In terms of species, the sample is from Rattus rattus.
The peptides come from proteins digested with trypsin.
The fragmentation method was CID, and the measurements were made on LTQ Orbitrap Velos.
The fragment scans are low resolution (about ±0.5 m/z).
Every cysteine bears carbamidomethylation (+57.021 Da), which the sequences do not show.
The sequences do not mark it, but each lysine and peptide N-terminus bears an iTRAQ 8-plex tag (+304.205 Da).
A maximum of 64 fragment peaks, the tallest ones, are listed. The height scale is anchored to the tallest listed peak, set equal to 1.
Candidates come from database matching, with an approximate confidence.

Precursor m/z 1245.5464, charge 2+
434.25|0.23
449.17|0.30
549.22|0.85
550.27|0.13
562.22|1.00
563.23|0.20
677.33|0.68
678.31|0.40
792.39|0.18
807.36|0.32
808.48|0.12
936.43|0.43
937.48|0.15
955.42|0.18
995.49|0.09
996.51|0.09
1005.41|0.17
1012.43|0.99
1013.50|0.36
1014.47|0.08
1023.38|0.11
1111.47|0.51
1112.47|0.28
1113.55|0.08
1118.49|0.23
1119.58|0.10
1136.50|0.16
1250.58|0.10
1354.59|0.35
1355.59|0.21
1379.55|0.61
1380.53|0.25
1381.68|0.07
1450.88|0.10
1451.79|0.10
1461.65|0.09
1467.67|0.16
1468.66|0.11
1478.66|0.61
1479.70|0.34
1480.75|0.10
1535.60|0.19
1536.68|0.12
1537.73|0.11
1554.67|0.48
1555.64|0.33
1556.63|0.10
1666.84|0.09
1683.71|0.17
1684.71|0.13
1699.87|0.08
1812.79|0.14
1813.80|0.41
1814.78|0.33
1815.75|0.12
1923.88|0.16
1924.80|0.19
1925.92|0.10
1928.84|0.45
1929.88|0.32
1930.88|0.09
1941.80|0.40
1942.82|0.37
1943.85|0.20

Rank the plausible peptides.
EDEEESLNEVGYDDIGGCR (0.99)

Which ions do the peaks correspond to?
y4 at 449.17, y5 +I at 562.22, y6 +D at 677.33, y7 +D at 792.39, y8 +Y at 955.42, y9 +G at 1012.43, y10 +V at 1111.47, y12 +NE at 1354.59, y13 +L at 1467.67, y14 +S at 1554.67, y15 +E at 1683.71, y16 +E at 1812.79, y17 +E at 1941.80, b1 +E at 434.25, b2 +D at 549.22, b4 +EE at 807.36, b5 +E at 936.43, b6 +S at 1023.38, b7 +L at 1136.50, b8 +N at 1250.58, b9 +E at 1379.55, b10 +V at 1478.66, b11 +G at 1535.60, b13 +YD at 1813.80, b14 +D at 1928.84, y17-H2O at 1923.88, b6-H2O at 1005.41, b7-H2O at 1118.49, b10-NH3 at 1461.65, a6 at 995.49, b2 isotope at 550.27, y5 isotope at 563.23, b4 isotope at 808.48, b5 isotope at 937.48, y9 isotope at 1013.50, y10 isotope at 1112.47, b7-H2O isotope at 1119.58, y12 isotope at 1355.59, b9 isotope at 1380.53, y13 isotope at 1468.66, b10 isotope at 1479.70, y14 isotope at 1555.64, y15 isotope at 1684.71, b13 isotope at 1814.78, b14 isotope at 1929.88, y17 isotope at 1942.82

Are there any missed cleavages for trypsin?
No site was missed.

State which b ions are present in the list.
b1, b2, b4, b5, b6, b7, b8, b9, b10, b11, b13 and b14.